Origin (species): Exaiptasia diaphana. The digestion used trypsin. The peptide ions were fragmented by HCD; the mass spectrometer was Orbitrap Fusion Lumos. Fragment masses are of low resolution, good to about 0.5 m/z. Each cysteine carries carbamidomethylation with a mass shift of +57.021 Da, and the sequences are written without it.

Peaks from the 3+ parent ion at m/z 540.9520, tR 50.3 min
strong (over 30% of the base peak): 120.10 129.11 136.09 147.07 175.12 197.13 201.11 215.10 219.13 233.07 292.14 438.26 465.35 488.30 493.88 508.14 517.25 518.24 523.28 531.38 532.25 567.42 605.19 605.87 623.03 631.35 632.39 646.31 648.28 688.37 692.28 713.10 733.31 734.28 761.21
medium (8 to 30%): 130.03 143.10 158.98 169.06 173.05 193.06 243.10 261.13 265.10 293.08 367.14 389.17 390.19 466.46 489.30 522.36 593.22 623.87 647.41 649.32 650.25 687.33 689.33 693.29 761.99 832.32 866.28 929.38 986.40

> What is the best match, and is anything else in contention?
VPYQFGPVSDEVKR
ID confidence: confident, 99%

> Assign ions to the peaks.
| m/z | ion |
|---|---|
| 120.10 | immonium F |
| 136.09 | immonium Y |
| 169.06 | a2 |
| 175.12 | y1 |
| 197.13 | b2 |
| 367.14 | y6^2+ |
| 465.35 | y8^2+ |
| 488.30 | b9^2+ or b4 |
| 493.88 | y9^2+ |
| 508.14 | y13^3+ |
| 531.38 | y4 |
| 567.42 | y10^2+ |
| 631.35 | y11^2+ |
| 646.31 | y5 |
| 692.28 | b6 |
| 713.10 | y12^2+ |
| 733.31 | y6 |
| 734.28 | y6 iso1 |
| 761.21 | y13^2+ |
| 832.32 | y7 |
| 929.38 | y8 |
| 986.40 | y9 |

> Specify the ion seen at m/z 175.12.
That's y1 at m/z 175.12, in other words the last residue (R), charge 1+.

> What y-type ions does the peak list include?
y1, y4, y5, y6, y7, y8, y9, y10, y11, y12 and y13.